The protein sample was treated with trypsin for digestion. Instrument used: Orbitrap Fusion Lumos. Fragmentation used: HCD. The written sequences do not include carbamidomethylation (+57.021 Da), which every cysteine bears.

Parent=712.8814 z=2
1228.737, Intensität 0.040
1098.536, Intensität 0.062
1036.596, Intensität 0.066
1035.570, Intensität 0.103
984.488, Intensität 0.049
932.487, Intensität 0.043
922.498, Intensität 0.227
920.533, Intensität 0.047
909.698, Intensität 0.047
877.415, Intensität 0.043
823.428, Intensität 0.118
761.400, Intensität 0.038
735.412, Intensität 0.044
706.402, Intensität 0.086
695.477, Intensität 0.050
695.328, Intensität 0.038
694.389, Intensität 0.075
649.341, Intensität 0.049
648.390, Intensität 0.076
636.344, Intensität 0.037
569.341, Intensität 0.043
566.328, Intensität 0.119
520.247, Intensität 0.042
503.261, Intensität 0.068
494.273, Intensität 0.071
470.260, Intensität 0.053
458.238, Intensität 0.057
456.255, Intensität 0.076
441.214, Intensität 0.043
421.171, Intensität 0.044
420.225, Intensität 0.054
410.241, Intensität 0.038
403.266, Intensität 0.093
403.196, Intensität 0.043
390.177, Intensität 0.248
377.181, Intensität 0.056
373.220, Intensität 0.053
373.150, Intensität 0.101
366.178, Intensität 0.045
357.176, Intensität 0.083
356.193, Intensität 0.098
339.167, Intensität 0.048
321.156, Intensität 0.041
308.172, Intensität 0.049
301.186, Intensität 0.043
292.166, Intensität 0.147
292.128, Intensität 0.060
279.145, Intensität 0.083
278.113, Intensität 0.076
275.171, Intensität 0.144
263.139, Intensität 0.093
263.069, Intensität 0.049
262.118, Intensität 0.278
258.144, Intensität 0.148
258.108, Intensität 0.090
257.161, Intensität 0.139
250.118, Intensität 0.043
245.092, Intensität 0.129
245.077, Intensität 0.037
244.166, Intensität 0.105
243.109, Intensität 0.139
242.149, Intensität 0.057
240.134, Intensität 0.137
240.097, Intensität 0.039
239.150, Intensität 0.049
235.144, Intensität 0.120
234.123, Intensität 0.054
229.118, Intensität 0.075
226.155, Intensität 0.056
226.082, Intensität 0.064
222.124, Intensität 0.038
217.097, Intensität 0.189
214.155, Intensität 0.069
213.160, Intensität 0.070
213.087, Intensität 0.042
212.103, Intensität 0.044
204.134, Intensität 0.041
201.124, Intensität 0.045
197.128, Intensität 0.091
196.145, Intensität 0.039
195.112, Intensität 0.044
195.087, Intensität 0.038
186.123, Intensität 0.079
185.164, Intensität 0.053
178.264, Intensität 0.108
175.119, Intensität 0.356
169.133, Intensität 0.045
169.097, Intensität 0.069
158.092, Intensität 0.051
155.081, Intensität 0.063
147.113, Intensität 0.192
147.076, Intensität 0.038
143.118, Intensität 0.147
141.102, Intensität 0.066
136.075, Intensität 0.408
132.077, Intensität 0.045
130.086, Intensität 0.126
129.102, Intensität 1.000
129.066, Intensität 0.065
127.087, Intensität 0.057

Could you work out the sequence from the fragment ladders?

Precursor at m/z 712.8814 and 2+, hence neutral mass 1423.748 Da.

The y-ion series, read from the C-terminus, with a start of 19.018 (water plus a proton):
y1 147.113: +128.095 = K
y2 275.171: +128.058 = Q
y3 403.266: +128.095 = K
y4 566.328: +163.062 = Y
y5 694.389: +128.061 = Q
y6 823.428: +129.039 = E
y7 922.498: +99.070 = V
MH+ minus the last y ion: 502.26 = an unread stretch

b ions, from the N-terminus, starting at a proton (1.007):
b2 262.118: +261.111 = maybe F + N; order not shown
b3 390.177: +128.059 = Q
b4 503.261: +113.084 = L/I

So far the sequence reads {261.111}QLVEQYKQK, with masses in place of the unread parts. Read L as L or I.

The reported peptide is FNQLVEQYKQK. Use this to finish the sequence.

261.111: FN, 261.111 by calculation
Peptide mass: 1423.746 Da (calculated).

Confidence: near certain
Marked peaks:
129.10  y1-18
136.08  imm. Y
262.12  b2
390.18  b3
922.50  y7
147.11  y1
258.14  y2-17
275.17  y2
257.16  y2-18
245.09  b2-17
130.09  y1-17
566.33  y4
823.43  y6
373.15  b3-17
356.19  internal NQL
403.27  y3
357.18  internal VEQ
694.39  y5
503.26  b4
234.12  a2
420.23  internal QYK
470.26  internal QLVE
339.17  internal VEQ-18
421.17  internal EQY